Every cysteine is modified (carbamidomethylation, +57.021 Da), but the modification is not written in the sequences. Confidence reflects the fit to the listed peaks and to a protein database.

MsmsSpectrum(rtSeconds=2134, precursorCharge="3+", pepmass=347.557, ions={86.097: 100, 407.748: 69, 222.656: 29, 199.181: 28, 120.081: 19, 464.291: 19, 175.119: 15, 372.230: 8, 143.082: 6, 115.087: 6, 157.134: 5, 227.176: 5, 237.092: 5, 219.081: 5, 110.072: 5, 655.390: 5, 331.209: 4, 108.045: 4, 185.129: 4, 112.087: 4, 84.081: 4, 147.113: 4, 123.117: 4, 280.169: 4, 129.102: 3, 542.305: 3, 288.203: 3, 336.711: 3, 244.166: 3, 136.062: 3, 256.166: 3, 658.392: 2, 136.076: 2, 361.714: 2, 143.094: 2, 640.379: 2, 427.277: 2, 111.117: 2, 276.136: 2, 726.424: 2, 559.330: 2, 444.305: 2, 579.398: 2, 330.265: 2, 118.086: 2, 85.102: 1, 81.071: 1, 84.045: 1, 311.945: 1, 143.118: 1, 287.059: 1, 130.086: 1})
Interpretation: LIAALDLRR
Conf.: almost certain
Calculated mass: 1039.6502 Da; Matched intensity: 77%; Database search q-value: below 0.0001; Measured neutral mass: 1039.649 Da; Order taken from the database: L7-R8
Ions assigned: imm L/I at 86.10, imm R-NH3 at 112.09, int AA-CO at 115.09, int AA at 143.08, int IA-CO at 157.13, y1 at 175.12, int IA at 185.13, a2 at 199.18, y3²⁺ at 222.66, b2 at 227.18, int IAA at 256.17, y4²⁺ at 280.17, y5²⁺ at 336.71, y6²⁺ at 372.23, y7²⁺ at 407.75, y3-NH3 at 427.28, y3 at 444.31, y8²⁺ at 464.29, y4-NH3 at 542.31, y4 at 559.33, y5-NH3 at 655.39, y6-NH3 at 726.42

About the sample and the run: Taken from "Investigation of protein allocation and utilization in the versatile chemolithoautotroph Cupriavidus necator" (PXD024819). In terms of species, the sample is from Cupriavidus necator H16. Sample conditions: strain: H16 (DSM 428); genome: GCA_000009285.2; material: whole cells; setting: chemostat steady state; medium: minimal medium, ammonium limitation (fructose carbon source); dilution rate: 0.25 per hour. Digestion enzyme: trypsin. The mass spectrometer used was Q Exactive HF, with HCD as the fragmentation method.